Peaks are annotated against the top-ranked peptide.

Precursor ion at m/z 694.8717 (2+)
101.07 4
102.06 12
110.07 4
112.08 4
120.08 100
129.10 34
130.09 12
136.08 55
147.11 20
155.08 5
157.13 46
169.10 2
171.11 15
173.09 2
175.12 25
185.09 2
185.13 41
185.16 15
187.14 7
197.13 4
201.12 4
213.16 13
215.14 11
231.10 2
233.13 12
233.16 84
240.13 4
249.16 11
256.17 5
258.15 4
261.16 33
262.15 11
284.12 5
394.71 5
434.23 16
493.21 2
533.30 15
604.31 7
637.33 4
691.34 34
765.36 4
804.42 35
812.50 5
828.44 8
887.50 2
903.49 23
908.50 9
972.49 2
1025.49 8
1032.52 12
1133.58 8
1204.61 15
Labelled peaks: 157.13 -> a2 | 185.13 -> b2 | 804.42 -> y7 | 691.34 -> y6 | 175.12 -> y1 | 903.49 -> y8 | 1204.61 -> y11 | 102.06 -> immonium E | 262.15 -> y2 | 1133.58 -> y10 | 604.31 -> y5 | 256.17 -> b3
Candidate: AIATEVLSNVESR
Confidence: firm, 99%
Mods: none | Intensity explained: 32% | Bonds covered: 8 of 12 | Protein match: Protein SEY1 homolog (LMXM_31_0370, E9B2F8) | Order taken from the database: A1-I2, T4-E5, N9-E11

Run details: Sample from Leishmania mexicana MHOM/GT/2001/U1103. Conditions of this sample: run type: fraction series; time: promastigote stage; material: deflagellated cell bodies; extract: detergent-soluble (1% octylglucoside supernatant); fraction: gel slice 3. The digest was prepared with trypsin. Run on Q Exactive.